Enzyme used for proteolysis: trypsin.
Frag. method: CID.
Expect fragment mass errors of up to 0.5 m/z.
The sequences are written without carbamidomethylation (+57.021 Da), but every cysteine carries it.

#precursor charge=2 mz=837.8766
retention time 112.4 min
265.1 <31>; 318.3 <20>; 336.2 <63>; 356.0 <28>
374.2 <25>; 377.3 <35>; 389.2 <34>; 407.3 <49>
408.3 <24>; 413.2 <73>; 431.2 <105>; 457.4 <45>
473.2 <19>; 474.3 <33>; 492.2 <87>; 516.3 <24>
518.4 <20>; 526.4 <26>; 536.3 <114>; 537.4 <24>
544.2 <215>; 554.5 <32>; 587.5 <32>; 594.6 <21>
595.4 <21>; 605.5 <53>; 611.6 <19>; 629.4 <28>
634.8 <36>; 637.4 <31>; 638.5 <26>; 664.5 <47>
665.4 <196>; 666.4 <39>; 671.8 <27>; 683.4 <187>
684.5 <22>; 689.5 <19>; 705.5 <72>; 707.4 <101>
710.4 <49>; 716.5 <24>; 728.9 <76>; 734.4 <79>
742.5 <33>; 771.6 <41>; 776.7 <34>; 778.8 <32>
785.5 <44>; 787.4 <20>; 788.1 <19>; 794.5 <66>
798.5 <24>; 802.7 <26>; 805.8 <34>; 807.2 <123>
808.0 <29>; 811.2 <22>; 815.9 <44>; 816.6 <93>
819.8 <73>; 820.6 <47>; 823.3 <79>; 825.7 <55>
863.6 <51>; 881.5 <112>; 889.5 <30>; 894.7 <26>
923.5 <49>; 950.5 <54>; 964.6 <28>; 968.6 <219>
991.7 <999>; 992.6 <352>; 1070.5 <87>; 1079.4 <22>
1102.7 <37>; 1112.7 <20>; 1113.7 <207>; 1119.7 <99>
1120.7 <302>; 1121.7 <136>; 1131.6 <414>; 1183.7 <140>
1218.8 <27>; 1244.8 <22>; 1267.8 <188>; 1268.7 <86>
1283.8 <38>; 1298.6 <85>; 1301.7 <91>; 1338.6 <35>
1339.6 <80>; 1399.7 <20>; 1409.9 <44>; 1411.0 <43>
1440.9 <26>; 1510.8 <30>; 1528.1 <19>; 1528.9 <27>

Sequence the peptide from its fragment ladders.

Since the precursor at m/z 837.8766 has charge 2+, its neutral mass is 1673.739 Da.

y series, reading in from the C-terminus, initial value water plus a proton (19.018):
y? 377.3: +358.3 = an unassigned stretch
y? 492.2: +114.9 = D
y? 605.5: +113.3 = L/I
y? 734.4: +128.9 = E
y? 881.5: +147.1 = F
y? 968.6: +87.1 = S
y? 1131.6: +163.0 = Y
y? 1244.8: +113.2 = L/I
y? 1301.7: +56.9 = G
From the last y ion up to MH+: 373.0 = an unassigned stretch

b ladder (N-terminus first), start = proton (1.007):
b? 374.2: +373.2 = an unassigned stretch
b? 431.2: +57.0 = G
b? 544.2: +113.0 = L/I
b? 707.4: +163.2 = Y
b? 794.5: +87.1 = S
b? 1070.5: +276.0 = maybe E + F, or E + M(+15.99), or L/I + Y; order not shown
b? 1183.7: +113.2 = L/I
b? 1298.6: +114.9 = D
b? 1399.7: +101.1 = T
Subtracting water and the last b ion from MH+: 257.0 = maybe A + W, or C(+57.02) + P, or E + K/Q, or R + T; order not shown

Sequence with mass gaps: {373.2}GLYSFELDT{257.0}. Any L could be I.

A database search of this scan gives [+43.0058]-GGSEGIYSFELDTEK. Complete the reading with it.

The gap of 373.2 is [+43.0058]-GGSE, calculated 373.123.
The gap of 257.0 is EK, calculated 257.138.
Peptide mass: 1673.742 Da (calculated).

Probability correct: 0.85
Fragment matches:
377.3  y3
492.2  y4
605.5  y5
734.4  y6
881.5  y7
968.6  y8
1131.6  y9
1244.8  y10
1301.7  y11
374.2  b4
431.2  b5
544.2  b6
707.4  b7
794.5  b8
1070.5  b10
1183.7  b11
1298.6  b12
1399.7  b13
474.3  y4-H2O
863.6  y7-H2O
950.5  y8-H2O
1113.7  y9-H2O
413.2  b5-H2O
526.4  b6-H2O
923.5  b9-H2O
1510.8  b14-H2O
516.3  a6